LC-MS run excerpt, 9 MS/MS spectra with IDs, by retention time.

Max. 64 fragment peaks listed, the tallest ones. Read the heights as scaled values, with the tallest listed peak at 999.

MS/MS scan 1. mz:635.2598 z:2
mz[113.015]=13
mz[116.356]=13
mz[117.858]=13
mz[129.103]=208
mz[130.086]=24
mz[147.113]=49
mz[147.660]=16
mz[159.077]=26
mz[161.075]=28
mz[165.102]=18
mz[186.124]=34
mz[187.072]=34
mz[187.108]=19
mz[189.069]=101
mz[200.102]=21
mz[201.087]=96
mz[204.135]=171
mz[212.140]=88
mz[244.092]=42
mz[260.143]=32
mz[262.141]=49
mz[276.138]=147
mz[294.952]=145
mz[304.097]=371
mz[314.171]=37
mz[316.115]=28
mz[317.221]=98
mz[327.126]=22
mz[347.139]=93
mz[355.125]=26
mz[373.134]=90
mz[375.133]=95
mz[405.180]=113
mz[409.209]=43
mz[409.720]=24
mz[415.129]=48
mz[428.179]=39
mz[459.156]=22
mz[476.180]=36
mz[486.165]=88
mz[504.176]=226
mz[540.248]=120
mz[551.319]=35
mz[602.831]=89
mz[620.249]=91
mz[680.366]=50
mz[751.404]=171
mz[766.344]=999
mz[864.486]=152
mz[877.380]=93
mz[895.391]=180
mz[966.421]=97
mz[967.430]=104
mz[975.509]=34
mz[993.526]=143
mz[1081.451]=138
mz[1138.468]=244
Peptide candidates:
1) MGDAQ[Deamidated]PEMFDK | confident, 99%
Modifications: deamidation on Q5; Mass error: -0.2 ppm; Matched intensity: 66%; Protein match: tRNA (cytosine(34)-C(5))-methyltransferase, mitochondrial (NSUN3, Q9H649); Position in protein: 197-207; Species: Homo sapiens; Measured neutral mass: 1268.505 Da
Fragment annotation: y1 at 147.11 | y2 at 262.14 | y3 at 409.21 | y4 at 540.25 | y6 at 766.34 | y7 at 895.39 | y8 at 966.42 | y9 at 1081.45 | y10 at 1138.47 | b2 at 189.07 | b3 at 304.10 | b4 at 375.13 | b5 at 504.18 | y1-H2O at 129.10 | y1-NH3 at 130.09 | y7-H2O at 877.38 | b5-H2O at 486.17 | a2 at 161.08 | a4 at 347.14 | a5 at 476.18 | internal DA-CO at 159.08 | internal DA at 187.07 | internal AQ[Deamidated] at 201.09 | internal GDA at 244.09 | internal DAQ[Deamidated] at 316.12 | internal GDAQ[Deamidated] at 373.13 | y8 13C at 967.43

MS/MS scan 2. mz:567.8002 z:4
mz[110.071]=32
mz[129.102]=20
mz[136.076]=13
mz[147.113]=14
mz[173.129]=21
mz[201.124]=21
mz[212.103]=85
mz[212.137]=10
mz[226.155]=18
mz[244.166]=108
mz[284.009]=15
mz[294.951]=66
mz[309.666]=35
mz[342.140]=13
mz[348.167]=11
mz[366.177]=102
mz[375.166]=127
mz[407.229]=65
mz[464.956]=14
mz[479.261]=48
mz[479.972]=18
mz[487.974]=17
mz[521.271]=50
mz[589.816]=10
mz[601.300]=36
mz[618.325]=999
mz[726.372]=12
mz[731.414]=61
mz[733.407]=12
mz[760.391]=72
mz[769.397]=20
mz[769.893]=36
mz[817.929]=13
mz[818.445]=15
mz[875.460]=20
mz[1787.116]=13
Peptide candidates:
1) DLHLKGYHTLSQGSLPNYPK | confident, 99%
Modifications: none; Mass error: +0.8 ppm; Matched intensity: 90%; Protein match: tRNA (cytosine(34)-C(5))-methyltransferase, mitochondrial (NSUN3, Q9H649); Position in protein: 68-87; Species: Homo sapiens; Measured neutral mass: 2267.172 Da
Fragment annotation: y1 at 147.11 | y2 at 244.17 | y3 at 407.23 | y4 at 521.27 | y5 at 618.33 | y5++ at 309.67 | y6 at 731.41 | y7 at 818.45 | y8 at 875.46 | b3 at 366.18 | b4 at 479.26 | b10++ at 589.82 | b14++ at 769.40 | y1-H2O at 129.10 | y2-H2O at 226.16 | y5-NH3 at 601.30 | b3-H2O at 348.17 | b14-H2O++ at 760.39 | a2 at 201.12 | internal PN at 212.10 | internal PNY at 375.17 | immonium H at 110.07 | immonium Y at 136.08 | b14++ 13C at 769.89

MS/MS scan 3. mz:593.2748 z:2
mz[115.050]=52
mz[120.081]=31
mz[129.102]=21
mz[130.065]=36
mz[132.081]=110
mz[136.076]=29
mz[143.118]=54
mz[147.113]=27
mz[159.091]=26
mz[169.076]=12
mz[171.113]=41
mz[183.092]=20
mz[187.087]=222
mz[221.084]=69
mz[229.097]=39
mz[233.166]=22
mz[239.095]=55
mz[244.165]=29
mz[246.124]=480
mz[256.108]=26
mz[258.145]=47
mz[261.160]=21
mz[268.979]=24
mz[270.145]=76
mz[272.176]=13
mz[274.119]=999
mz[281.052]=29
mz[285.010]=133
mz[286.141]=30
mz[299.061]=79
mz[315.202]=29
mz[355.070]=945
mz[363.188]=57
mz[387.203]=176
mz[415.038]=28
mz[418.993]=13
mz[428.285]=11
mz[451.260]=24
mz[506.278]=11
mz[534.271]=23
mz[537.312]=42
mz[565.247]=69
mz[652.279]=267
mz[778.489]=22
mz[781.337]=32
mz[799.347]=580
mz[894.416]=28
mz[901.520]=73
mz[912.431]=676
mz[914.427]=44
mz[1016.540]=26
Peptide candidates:
1) SWLFSSDSQ[Deamidated]K | confident, 99%
Modifications: deamidation on Q9; Mass error: +0.1 ppm; Matched intensity: 60%; Protein match: tRNA (cytosine(34)-C(5))-methyltransferase, mitochondrial (NSUN3, Q9H649); Position in protein: 219-228; Species: Homo sapiens; Measured neutral mass: 1184.535 Da
Fragment annotation: y1 at 147.11 | y3 at 363.19 | y5 at 565.25 | y6 at 652.28 | y7 at 799.35 | y8 at 912.43 | b2 at 274.12 | b3 at 387.20 | b4 at 534.27 | y1-H2O at 129.10 | y2-H2O at 258.15 | y7-H2O at 781.34 | y8-H2O at 894.42 | b2-H2O at 256.11 | a2 at 246.12 | a4 at 506.28 | internal LF-CO at 233.17 | internal LF at 261.16 | immonium F at 120.08 | immonium W at 159.09

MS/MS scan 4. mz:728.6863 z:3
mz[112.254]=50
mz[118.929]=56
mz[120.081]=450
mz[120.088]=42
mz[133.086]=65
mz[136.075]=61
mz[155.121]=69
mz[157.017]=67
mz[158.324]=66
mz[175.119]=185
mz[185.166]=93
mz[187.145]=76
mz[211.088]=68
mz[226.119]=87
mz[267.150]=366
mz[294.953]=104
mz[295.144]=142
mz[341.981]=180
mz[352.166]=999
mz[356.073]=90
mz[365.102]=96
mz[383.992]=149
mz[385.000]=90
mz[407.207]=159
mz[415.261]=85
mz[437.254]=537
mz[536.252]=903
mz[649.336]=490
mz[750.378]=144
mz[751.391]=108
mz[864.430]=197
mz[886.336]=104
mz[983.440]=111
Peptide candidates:
1) FFGLPQTGDLDQNTIETMR with an M+1 precursor | probable, 90%
Modifications: none; Matched intensity: 64%; Protein match: 72 kDa type IV collagenase (MMP2, P08253); Position in protein: 80-98; Species: Homo sapiens; Measured neutral mass: 2183.037 Da (M+1 peak)
Fragment annotation: y1 at 175.12 | y3 at 407.21 | y4 at 536.25 | y5 at 649.34 | y6 at 750.38 | y7 at 864.43 | b2 at 295.14 | b3 at 352.17 | a2 at 267.15 | internal PQ at 226.12 | immonium F at 120.08

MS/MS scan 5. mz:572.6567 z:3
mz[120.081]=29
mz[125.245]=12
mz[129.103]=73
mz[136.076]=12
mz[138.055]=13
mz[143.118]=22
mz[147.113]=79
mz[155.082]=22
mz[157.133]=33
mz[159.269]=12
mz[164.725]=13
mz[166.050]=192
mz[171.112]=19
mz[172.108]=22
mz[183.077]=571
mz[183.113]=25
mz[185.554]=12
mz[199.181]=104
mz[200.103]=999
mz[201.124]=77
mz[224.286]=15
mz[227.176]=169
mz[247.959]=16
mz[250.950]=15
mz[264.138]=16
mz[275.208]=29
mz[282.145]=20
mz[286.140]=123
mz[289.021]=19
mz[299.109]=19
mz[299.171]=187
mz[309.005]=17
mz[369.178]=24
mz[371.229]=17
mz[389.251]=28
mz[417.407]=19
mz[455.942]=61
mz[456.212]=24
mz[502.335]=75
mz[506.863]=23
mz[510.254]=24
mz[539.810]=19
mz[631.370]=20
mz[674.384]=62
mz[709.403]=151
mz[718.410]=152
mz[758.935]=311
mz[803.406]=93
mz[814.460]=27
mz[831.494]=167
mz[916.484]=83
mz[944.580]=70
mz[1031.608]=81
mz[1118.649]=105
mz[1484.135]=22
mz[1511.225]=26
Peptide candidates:
1) AQVAN[Deamidated]LSSLLSELNKK | confident, 99%
Modifications: deamidation on N5; Mass error: +1.0 ppm; Matched intensity: 79%; Protein match: Angiopoietin-related protein 7 (ANGPTL7, O43827); Position in protein: 54-69; Species: Homo sapiens; Measured neutral mass: 1714.948 Da
Fragment annotation: y1 at 147.11 | y2 at 275.21 | y3 at 389.25 | y4 at 502.34 | y6 at 718.41 | y7 at 831.49 | y8 at 944.58 | y9 at 1031.61 | y10 at 1118.65 | y13++ at 709.40 | y14++ at 758.94 | b2 at 200.10 | b3 at 299.17 | y1-H2O at 129.10 | y7-NH3 at 814.46 | b2-NH3 at 183.08 | b3-NH3 at 282.15 | a2 at 172.11 | internal VA-CO at 143.12 | internal VA at 171.11 | internal LS-H2O at 183.11 | internal LL-CO at 199.18 | internal LS at 201.12 | internal LL at 227.18 | internal VAN[Deamidated] at 286.14

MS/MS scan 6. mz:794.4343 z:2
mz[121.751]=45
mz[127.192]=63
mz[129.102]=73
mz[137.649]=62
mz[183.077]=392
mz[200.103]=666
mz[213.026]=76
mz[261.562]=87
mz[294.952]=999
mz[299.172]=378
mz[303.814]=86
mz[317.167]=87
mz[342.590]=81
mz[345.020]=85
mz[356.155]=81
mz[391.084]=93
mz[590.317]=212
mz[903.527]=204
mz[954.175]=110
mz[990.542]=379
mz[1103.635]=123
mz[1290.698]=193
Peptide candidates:
1) AQVAN[Deamidated]LSSLLSELNK | probable, 90%
Modifications: deamidation on N5; Mass error: +1.6 ppm; Matched intensity: 53%; Protein match: Angiopoietin-related protein 7 (ANGPTL7, O43827); Position in protein: 54-68; Species: Homo sapiens; Measured neutral mass: 1586.854 Da
Fragment annotation: y5 at 590.32 | y8 at 903.53 | y9 at 990.54 | y10 at 1103.64 | b2 at 200.10 | b3 at 299.17 | y1-H2O at 129.10 | b2-NH3 at 183.08

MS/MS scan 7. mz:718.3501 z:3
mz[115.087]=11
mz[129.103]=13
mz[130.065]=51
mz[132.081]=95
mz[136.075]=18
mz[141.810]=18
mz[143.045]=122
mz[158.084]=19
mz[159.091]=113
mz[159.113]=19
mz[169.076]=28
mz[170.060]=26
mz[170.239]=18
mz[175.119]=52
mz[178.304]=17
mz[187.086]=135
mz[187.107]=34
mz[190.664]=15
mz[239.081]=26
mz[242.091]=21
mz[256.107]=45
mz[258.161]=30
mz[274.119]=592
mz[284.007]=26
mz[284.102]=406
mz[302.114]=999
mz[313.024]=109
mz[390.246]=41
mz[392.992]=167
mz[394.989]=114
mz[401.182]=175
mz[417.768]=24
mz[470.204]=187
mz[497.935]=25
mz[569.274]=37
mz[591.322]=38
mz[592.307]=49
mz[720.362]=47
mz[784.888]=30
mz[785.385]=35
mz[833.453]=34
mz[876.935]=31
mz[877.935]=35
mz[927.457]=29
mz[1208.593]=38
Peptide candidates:
1) DWVSVVMQVM[Oxidation]ELESNSKR | probable, 85%
Modifications: oxidation on M10; Mass error: -0.4 ppm; Matched intensity: 68%; Protein match: Angiopoietin-related protein 7 (ANGPTL7, O43827); Position in protein: 73-90; Species: Homo sapiens; Measured neutral mass: 2152.028 Da
Fragment annotation: y1 at 175.12 | y3 at 390.25 | y5 at 591.32 | y6 at 720.36 | y7 at 833.45 | y10 at 1208.59 | y15++ at 876.94 | b2 at 302.11 | b3 at 401.18 | b2-H2O at 284.10 | b4-H2O at 470.20 | b5-H2O at 569.27 | a2 at 274.12 | internal VS-CO at 159.11 | internal VS at 187.11 | immonium W at 159.09

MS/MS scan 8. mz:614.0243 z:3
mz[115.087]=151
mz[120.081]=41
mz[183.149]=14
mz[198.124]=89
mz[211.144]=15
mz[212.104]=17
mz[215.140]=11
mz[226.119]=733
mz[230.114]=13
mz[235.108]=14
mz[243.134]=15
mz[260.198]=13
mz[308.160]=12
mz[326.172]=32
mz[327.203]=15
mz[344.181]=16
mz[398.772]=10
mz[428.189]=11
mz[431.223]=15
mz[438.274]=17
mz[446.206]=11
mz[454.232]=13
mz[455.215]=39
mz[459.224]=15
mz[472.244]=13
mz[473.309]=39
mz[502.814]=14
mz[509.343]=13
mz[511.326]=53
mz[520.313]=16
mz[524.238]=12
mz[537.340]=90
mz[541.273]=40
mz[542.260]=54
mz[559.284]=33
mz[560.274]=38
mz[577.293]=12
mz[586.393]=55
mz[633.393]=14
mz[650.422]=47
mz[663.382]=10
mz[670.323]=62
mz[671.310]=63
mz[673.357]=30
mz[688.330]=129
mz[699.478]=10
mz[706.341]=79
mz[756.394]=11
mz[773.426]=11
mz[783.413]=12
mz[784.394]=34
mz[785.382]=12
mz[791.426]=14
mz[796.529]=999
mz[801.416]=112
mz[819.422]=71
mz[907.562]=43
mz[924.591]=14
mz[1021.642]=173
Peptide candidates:
1) QTLESFIPQPLINVIK | confident, 99%
Modifications: none; Mass error: +0.3 ppm; Matched intensity: 82%; Protein match: tRNA (cytosine(34)-C(5))-methyltransferase, mitochondrial (NSUN3, Q9H649); Position in protein: 173-188; Species: Homo sapiens; Measured neutral mass: 1839.051 Da
Fragment annotation: y2 at 260.20 | y4 at 473.31 | y5 at 586.39 | y6 at 699.48 | y7 at 796.53 | y7++ at 398.77 | y8 at 924.59 | y9 at 1021.64 | y9++ at 511.33 | b2 at 230.11 | b4 at 472.24 | b6 at 706.34 | b7 at 819.42 | y8-NH3 at 907.56 | y9-NH3++ at 502.81 | b2-H2O at 212.10 | b3-NH3 at 326.17 | b4-H2O at 454.23 | b4-NH3 at 455.22 | b6-H2O at 688.33 | b7-H2O at 801.42 | a7 at 791.43 | internal IP-CO at 183.15 | internal PQ-CO at 198.12 | internal IP at 211.14 | internal TL at 215.14 | internal PQ at 226.12 | internal SF at 235.11 | internal LE at 243.13 | internal INV at 327.20 | internal TLE at 344.18 | internal PLIN at 438.27 | internal PLINV at 537.34 | internal PLINVI at 650.42 | internal PQPLIN at 663.38 | immonium F at 120.08

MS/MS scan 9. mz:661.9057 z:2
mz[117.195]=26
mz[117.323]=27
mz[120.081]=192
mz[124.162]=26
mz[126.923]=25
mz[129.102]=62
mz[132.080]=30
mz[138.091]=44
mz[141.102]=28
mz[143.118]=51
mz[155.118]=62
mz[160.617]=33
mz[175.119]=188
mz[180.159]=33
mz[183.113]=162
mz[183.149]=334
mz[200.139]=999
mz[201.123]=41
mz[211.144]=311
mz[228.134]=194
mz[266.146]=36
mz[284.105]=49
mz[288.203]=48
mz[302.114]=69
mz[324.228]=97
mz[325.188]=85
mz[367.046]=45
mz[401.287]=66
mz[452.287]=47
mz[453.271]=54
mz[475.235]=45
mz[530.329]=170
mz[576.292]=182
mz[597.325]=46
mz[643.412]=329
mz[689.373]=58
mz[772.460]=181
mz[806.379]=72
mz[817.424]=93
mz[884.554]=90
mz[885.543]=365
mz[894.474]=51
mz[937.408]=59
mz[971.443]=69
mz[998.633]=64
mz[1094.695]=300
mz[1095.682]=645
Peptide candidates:
1) NLPLLQ[Deamidated]IELLR | confident, 99%
Modifications: deamidation on Q6; Mass error: -0.1 ppm; Matched intensity: 66%; Protein match: tRNA (cytosine(34)-C(5))-methyltransferase, mitochondrial (NSUN3, Q9H649); Position in protein: 238-248; Species: Homo sapiens; Measured neutral mass: 1321.797 Da
Fragment annotation: y1 at 175.12 | y2 at 288.20 | y3 at 401.29 | y4 at 530.33 | y5 at 643.41 | y6 at 772.46 | y7 at 885.54 | y8 at 998.63 | y9 at 1095.68 | b2 at 228.13 | b3 at 325.19 | a2 at 200.14 | internal LP-CO at 183.15 | internal LP at 211.14 | internal LPL at 324.23 | internal PLLQ[Deamidated] at 453.27

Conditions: The sample was prepared from Homo sapiens. Protein digestion was performed with trypsin. The method of fragmentation was HCD.